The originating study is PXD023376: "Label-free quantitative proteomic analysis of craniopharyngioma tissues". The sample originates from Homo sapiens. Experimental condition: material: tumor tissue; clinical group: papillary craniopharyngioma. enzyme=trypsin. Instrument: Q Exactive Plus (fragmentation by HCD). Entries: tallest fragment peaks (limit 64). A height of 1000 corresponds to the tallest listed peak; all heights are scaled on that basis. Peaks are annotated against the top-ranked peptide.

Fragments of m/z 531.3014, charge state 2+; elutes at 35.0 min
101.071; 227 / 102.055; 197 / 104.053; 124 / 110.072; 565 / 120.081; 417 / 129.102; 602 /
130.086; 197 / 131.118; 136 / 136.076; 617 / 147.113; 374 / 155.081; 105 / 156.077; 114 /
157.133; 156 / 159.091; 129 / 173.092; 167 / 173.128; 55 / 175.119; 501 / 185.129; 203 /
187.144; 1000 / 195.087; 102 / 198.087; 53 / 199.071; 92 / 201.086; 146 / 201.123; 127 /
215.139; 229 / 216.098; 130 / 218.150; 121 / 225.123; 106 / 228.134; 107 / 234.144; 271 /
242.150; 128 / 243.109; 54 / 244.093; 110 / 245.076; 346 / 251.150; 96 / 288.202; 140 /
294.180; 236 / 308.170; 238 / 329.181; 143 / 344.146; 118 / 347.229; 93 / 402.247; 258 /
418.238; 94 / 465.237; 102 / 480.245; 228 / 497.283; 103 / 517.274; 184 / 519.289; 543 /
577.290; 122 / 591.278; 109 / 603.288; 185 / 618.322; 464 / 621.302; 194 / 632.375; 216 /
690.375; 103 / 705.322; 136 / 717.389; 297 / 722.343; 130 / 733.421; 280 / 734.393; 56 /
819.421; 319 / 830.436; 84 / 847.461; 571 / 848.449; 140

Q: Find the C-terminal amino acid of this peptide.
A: Residue: arginine (R).

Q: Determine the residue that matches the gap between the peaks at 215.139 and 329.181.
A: Observed 114.042, residue mass 114.043, matched to asparagine (N).

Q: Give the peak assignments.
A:
ion	m/z
y1	175.119
y4	418.238
y5	519.289
y6	632.375
y7	733.421
y8	847.461
b2	215.139
b3	329.181
y8-NH3	830.436
a2	187.144

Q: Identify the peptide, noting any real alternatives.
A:
1. TLNTITAATR 0.99

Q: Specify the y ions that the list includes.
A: y1, y4, y5, y6, y7 and y8.